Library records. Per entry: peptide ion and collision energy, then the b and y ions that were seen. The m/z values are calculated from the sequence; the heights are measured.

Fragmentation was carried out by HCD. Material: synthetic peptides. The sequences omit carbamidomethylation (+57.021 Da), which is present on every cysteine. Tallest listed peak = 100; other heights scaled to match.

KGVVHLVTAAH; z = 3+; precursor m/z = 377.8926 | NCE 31
```
156.077(100%) [y1+]
399.199(32%) [y4+]
521.319(29%) [b5+]
498.267(26%) [y5+]
227.114(26%) [y2+]
374.709(20%) [y7++]
367.240(16%) [b7++]
384.261(14%) [b4+]
502.288(14%) [y10++]
261.163(13%) [b5++]
611.351(11%) [y6+]
298.151(11%) [y3+]
424.243(6%) [y8++]
317.705(5%) [b6++]
748.410(4%) [y7+]
634.404(4%) [b6+]
285.192(3%) [b3+]
417.763(2%) [b8++]
453.282(2%) [b9++]
473.777(1%) [y9++]
847.478(1%) [y8+]
733.472(1%) [b7+]
186.124(1%) [b2+]
306.179(1%) [y6++]
905.557(1%) [b9+]
200.103(1%) [y4++]
488.801(1%) [b10++]
834.520(1%) [b8+]
249.637(1%) [y5++]
```

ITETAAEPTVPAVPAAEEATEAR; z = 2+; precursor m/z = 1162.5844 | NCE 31
```
1311.654(100%) [y13+]
1608.823(70%) [y16+]
1044.496(38%) [y10+]
716.346(11%) [b7+]
587.304(9%) [b6+]
516.266(6%) [b5+]
1737.865(6%) [y17+]
246.156(6%) [y2+]
1410.722(5%) [y14+]
676.326(5%) [y6+]
215.139(5%) [b2+]
547.283(4%) [y5+]
445.229(4%) [b4+]
1511.770(4%) [y15+]
1808.902(4%) [y18+]
1143.564(4%) [y11+]
1013.515(3%) [b10+]
344.182(3%) [b3+]
656.331(2%) [y13++]
1214.601(2%) [y12+]
175.119(2%) [y1+]
876.406(2%) [y8+]
804.915(1%) [y16++]
476.246(1%) [y4+]
914.447(1%) [b9+]
375.199(1%) [y3+]
1879.940(1%) [y19+]
947.443(1%) [y9+]
572.286(1%) [y11++]
```

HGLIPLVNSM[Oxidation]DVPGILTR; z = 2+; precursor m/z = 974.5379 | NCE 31
```
421.256(100%) [b4+]
308.172(96%) [b3+]
1527.820(67%) [y14+]
195.088(52%) [b2+]
755.477(33%) [y7+]
656.409(28%) [y6+]
764.414(11%) [y14++]
1218.615(8%) [y11+]
389.251(7%) [y3+]
1640.904(7%) [y15+]
730.461(7%) [b7+]
1193.598(7%) [b11+]
175.119(6%) [y1+]
1317.683(6%) [y12+]
1104.572(4%) [y10+]
```

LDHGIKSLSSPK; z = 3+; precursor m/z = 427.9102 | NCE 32
```
244.166(100%) [y2+]
618.346(59%) [y6+]
423.199(56%) [b4+]
418.230(55%) [y4+]
527.306(53%) [y10++]
584.820(34%) [y11++]
536.283(29%) [b5+]
531.314(27%) [y5+]
331.198(22%) [y3+]
147.113(21%) [y1+]
366.177(18%) [b3+]
916.546(17%) [y9+]
746.441(15%) [y7+]
458.777(14%) [y9++]
229.118(10%) [b2+]
373.724(9%) [y7++]
376.208(8%) [b7++]
664.378(5%) [b6+]
751.410(5%) [b7+]
859.525(4%) [y8+]
332.692(4%) [b6++]
519.783(3%) [b10++]
266.160(3%) [y5++]
432.751(2%) [b8++]
309.676(2%) [y6++]
476.267(1%) [b9++]
568.309(1%) [b11++]
1038.558(1%) [b10+]
430.266(1%) [y8++]
```

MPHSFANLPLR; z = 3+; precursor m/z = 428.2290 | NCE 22
```
385.256(100%) [y3+]
785.340(34%) [b7+]
193.132(21%) [y3++]
498.340(11%) [y4+]
612.383(10%) [y5+]
288.203(9%) [y2+]
175.119(8%) [y1+]
576.320(5%) [y10++]
393.174(4%) [b7++]
527.793(4%) [y9++]
898.424(4%) [b8+]
671.297(4%) [b6+]
249.674(3%) [y4++]
306.695(2%) [y5++]
```

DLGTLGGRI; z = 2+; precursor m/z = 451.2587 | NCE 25
```
673.399(100%) [y7+]
402.246(56%) [y4+]
515.330(43%) [y5+]
229.118(33%) [b2+]
616.378(16%) [y6+]
387.187(12%) [b4+]
286.140(11%) [b3+]
345.224(5%) [y3+]
500.271(2%) [b5+]
258.169(2%) [y5++]
385.711(1%) [b8++]
337.203(1%) [y7++]
308.692(1%) [y6++]
770.416(1%) [b8+]
132.102(1%) [y1+]
557.293(1%) [b6+]
288.203(1%) [y2+]
393.745(1%) [y8++]
```